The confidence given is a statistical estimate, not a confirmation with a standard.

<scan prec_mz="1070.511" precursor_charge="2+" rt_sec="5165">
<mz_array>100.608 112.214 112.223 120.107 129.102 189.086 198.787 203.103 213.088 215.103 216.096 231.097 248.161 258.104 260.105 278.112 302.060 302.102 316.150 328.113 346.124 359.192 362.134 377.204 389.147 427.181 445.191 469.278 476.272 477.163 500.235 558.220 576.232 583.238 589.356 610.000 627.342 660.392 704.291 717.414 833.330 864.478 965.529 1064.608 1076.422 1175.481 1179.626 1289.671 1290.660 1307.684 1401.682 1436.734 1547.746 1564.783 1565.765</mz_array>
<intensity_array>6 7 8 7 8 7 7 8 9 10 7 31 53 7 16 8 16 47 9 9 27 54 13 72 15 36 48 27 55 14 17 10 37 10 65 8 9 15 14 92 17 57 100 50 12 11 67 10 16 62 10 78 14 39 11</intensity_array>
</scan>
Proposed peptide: VDTEMQEQDVTFGALVETK - 0.99
Modifications: none | Explained intensity: 84% | Bond coverage: 16 of 18
Explained peaks:
129.102 → y(1)-18
203.103 → int(TE-28)
213.088 → int(TE-18)
215.103 → b(2)
231.097 → int(TE)
248.161 → y(2)
260.105 → int(MQ)
316.150 → b(3)
328.113 → int(DTE-18)
346.124 → int(DTE)
359.192 → y(3)-18
377.204 → y(3)
389.147 → int(EMQ)
427.181 → b(4)-18
445.191 → b(4)
476.272 → y(4)
477.163 → int(DTEM)
558.220 → b(5)-18
576.232 → b(5)
589.356 → y(5)
660.392 → y(6)
704.291 → b(6)
717.414 → y(7)
833.330 → b(7)
864.478 → y(8)
965.529 → y(9)
1064.608 → y(10)
1076.422 → b(9)
1175.481 → b(10)
1179.626 → y(11)
1289.671 → y(12)-18
1290.660 → y(12)-17
1307.684 → y(12)
1436.734 → y(13)
1547.746 → y(14)-17
1564.783 → y(14)

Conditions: Source species: Arabidopsis thaliana. Sample conditions: strain: Columbia-0; genotype: wild type. Cleaved with trypsin. Mass spectrometer: Q Exactive HF. Fragmentation method: HCD.